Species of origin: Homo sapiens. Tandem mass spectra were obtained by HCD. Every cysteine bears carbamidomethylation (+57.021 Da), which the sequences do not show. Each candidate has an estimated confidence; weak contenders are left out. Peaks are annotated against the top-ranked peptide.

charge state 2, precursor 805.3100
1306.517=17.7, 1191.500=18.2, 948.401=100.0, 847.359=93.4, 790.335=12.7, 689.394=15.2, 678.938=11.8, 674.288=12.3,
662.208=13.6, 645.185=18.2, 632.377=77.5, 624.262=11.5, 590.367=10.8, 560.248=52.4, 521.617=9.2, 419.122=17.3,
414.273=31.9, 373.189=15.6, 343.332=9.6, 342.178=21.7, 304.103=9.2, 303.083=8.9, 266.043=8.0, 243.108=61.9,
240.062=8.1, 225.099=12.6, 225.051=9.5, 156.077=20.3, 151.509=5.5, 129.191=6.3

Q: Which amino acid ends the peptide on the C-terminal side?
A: Histidine, symbol H.

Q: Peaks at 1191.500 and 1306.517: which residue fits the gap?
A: The two peaks differ by 115.017; this matches aspartate (D), residue mass 115.027.

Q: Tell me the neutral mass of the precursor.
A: Subtract 1.00728 from the m/z and multiply the result by 2: 1608.605 Da.

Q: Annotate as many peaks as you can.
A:
  156.077 y1
  225.099 y2-18
  243.108 y2
  342.178 y3
  419.122 b4
  560.248 y5
  645.185 b6-17
  662.208 b6
  790.335 y7
  847.359 y8
  948.401 y9
  1191.500 y11
  1306.517 y12

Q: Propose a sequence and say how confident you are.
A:
#1 DGMDNETGTESMVSH (secure, 99%)

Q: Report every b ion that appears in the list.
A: b4 and b6.

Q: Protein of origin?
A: Putative segment polarity protein dishevelled homolog DVL1P1 (DVL1P1, P54792), residues 129 to 143 (shared; other genes: 1).